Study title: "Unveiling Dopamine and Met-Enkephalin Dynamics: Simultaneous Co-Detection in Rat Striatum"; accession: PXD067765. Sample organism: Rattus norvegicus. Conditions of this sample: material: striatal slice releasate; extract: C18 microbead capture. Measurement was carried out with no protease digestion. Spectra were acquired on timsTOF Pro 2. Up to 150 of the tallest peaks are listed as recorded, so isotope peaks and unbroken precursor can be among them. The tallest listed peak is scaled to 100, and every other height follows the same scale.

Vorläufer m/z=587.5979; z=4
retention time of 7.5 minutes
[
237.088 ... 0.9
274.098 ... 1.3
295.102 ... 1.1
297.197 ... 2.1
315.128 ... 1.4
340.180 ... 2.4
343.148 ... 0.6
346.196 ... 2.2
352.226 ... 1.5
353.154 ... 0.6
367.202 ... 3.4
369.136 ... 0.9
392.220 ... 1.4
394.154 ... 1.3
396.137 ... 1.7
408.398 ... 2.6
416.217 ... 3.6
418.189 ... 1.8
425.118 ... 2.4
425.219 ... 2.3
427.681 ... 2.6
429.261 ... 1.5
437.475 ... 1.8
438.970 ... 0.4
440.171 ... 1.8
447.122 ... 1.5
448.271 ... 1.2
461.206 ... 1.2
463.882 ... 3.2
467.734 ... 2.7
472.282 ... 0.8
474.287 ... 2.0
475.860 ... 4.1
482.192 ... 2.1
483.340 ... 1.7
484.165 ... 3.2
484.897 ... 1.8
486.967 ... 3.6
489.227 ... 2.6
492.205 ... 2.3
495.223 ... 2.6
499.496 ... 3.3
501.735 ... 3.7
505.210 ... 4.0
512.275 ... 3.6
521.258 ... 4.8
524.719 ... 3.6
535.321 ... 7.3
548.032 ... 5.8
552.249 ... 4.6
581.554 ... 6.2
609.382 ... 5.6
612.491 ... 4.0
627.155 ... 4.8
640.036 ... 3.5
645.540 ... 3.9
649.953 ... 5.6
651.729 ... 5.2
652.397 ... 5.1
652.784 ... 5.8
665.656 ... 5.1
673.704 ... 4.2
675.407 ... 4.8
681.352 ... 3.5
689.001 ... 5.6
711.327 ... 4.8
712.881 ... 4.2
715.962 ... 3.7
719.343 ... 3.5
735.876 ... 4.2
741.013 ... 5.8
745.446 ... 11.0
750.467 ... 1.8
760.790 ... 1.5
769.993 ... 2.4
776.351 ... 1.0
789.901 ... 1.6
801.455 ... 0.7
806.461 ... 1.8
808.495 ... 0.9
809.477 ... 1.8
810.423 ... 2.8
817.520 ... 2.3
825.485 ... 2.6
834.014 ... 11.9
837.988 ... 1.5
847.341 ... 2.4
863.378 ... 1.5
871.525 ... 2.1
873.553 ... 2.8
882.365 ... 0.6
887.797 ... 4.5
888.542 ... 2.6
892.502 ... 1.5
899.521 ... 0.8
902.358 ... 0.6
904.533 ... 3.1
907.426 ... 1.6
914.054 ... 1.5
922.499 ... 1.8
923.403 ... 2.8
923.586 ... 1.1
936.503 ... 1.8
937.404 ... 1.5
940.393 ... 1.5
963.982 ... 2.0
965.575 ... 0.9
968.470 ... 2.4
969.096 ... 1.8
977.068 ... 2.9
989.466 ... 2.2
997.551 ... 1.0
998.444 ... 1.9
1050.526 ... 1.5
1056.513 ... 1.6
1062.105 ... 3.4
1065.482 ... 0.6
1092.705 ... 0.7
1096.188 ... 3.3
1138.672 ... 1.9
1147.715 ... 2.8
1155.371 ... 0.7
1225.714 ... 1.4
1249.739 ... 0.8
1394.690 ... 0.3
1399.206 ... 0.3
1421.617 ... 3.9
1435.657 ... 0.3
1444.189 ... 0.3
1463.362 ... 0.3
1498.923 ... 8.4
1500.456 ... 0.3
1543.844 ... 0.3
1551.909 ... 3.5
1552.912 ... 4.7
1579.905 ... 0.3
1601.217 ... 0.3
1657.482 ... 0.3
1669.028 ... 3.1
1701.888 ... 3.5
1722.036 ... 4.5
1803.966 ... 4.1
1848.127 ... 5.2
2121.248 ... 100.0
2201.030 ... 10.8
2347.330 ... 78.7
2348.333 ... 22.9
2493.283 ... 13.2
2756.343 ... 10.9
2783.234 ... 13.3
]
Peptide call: PEPAKSAPAPKKGSKKAVTKAQK
How sure: fairly confident
Chemical formula: C104H183N31O30; Precursor mass error: -5.2 ppm; Matched intensity: 44%; Cleavages seen: 9 of 22; Precursor neutral mass: 2346.362 Da; Stretches of unproven order: P1-E2, K5-A7, P8-A9, P10-K15, A17-T19, A21-K23
Interpreted peaks:
346.196,y_3
416.217,b_9-H2O^2
425.219,b_9^2
474.287,y_4
651.729,y_19^3
675.407,y_20^3
681.352,b_7
745.446,y_7
825.485,y_16-NH3^2
834.014,y_16^2
873.553,y_8
904.533,y_18-NH3^2
977.068,y_19^2
1498.923,y_14
1551.909,y_15-H2O
1552.912,y_15-NH3
2121.248,y_21
2347.330,precursor
2348.333,precursor M+1